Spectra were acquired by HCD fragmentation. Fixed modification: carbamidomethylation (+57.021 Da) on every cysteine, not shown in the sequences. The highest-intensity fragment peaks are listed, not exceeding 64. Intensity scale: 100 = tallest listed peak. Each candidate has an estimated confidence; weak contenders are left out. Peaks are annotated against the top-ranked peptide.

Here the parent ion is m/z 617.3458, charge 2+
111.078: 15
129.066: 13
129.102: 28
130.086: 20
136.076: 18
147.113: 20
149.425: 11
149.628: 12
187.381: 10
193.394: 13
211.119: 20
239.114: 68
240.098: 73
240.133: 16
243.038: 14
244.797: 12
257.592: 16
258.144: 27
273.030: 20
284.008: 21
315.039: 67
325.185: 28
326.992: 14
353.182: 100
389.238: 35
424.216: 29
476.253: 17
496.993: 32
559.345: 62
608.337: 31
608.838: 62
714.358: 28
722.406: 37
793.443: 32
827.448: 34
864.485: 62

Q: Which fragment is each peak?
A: y1 147.113, y3 389.238, y5 559.345, y6 722.406, y7 793.443, y8 864.485, y1-H2O 129.102, y1-NH3 130.086, y2-H2O 258.144, b2-H2O 239.114, b2-NH3 240.098, b3-NH3 353.182, b4-NH3 424.216, b7-H2O 714.358, b8-H2O 827.448, prec-H2O(2+) 608.337, immonium Y 136.076

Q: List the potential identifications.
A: QQLAAYGILEK
Assignment confidence: near certain

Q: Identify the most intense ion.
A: Assignment for m/z 353.182: b3-NH3, i.e. the first 3 residues (QQL), charge 1+ after loss of ammonia.

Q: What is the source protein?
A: COP9 signalosome complex subunit 4 (COPS4, Q9BT78), residues 256 to 266.